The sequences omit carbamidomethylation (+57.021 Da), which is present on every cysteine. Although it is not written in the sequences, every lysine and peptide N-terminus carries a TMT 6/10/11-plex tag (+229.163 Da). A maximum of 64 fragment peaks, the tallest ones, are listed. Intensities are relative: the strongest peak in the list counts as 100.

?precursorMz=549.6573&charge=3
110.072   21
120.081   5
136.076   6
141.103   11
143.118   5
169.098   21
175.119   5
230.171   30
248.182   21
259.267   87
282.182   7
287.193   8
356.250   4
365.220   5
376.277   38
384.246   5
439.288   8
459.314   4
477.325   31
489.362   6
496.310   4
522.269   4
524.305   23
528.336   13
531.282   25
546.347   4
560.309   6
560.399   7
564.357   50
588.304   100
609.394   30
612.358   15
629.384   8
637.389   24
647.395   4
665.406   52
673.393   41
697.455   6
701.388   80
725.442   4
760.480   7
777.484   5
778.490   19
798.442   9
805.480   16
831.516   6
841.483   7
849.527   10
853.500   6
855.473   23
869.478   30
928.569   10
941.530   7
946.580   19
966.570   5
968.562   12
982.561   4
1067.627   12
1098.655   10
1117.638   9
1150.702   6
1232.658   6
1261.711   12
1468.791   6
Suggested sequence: GPM[Oxidation]GLPALTSTK
Conf.: 99%
Modified residues: oxidation on M3
Precursor error: +1.3 ppm
Matched intensity: 65%
Bonds covered: 11 of 11
Protein match: Gamma-glutamyl phosphate reductase (proA, P39821)
Residues: 393-404
Neutral mass: 1645.950 Da
Stretches of unproven order: none
Assigned peaks: int PA-CO at 141.10; int PA at 169.10; cleaved tag at 230.17; int LPA at 282.18; b1 at 287.19; a2 at 356.25; y1 at 376.28; b2 at 384.25; y2-H2O at 459.31; y2 at 477.33; b4-CH4SO at 524.31; b3 at 531.28; y3-H2O at 546.35; a4 at 560.31; y3 at 564.36; b4 at 588.30; b5-CH4SO at 637.39; y4-H2O at 647.40; y4 at 665.41; a5 at 673.39; b5 at 701.39; y5-H2O at 760.48; y5 at 778.49; b6 at 798.44; b7-CH4SO at 805.48; y6-H2O at 831.52; a7 at 841.48; y6 at 849.53; b7 at 869.48; y7-H2O at 928.57; y7 at 946.58; b8 at 982.56

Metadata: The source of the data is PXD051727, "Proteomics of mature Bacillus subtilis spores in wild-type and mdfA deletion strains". The sample was prepared from Bacillus subtilis PY79. The protease used was trypsin. Acquired on Orbitrap Fusion.